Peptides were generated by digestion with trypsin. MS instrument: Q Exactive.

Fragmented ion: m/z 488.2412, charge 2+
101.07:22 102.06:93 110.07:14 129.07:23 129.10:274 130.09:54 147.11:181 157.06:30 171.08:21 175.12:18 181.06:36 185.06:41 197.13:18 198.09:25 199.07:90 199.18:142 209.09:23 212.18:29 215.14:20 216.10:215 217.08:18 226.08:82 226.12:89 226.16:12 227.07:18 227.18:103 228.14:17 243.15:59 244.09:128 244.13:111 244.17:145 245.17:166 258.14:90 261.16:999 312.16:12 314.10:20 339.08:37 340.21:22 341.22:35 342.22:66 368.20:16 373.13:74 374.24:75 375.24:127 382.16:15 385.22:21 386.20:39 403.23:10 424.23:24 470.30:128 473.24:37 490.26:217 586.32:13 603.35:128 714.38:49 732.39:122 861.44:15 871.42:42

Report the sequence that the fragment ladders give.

Precursor m/z 488.2412, charge 2+, neutral mass 974.468 Da.

The y ions, taken from the C-terminus, build up from water plus a proton (19.018):
y1 147.11: +128.09 = K
y3 403.23: +256.12 = perhaps Q + Q
y4 490.26: +87.03 = S
y5 603.35: +113.09 = L/I
y6 732.39: +129.04 = E
y7 861.44: +129.05 = E
The whole peptide (MH+) lies 114.04 above the last y ion, matching N

b series | from N-terminus | start H+ (1.007):
b2 244.09: +243.08 = possibly D + Q, or E + N, or G + W (order not shown)
b3 373.13: +129.04 = E

Putting the steps together: NEELS[gap 256.12]K. This is not a full sequence. Mass does not tell L from I, so L stands for either.

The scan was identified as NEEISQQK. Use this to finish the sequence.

QQ weighs 256.117, for the gap of 256.12.
Whole peptide: calculated 974.467 Da, measured 974.468.

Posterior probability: 0.99
Fragment matches: immonium Q (101.07); immonium E (102.06); y1-H2O (129.10); y1-NH3 (130.09); y1 (147.11); a2 (216.10); b2-H2O (226.08); b2-NH3 (227.07); b2 (244.09); y2-NH3 (258.14); b3 (373.13); y3-H2O (385.22); y3-NH3 (386.20); y3 (403.23); y4-NH3 (473.24); y4 (490.26); y5-NH3 (586.32); y5 (603.35); y6-H2O (714.38); y6 (732.39); y7 (861.44)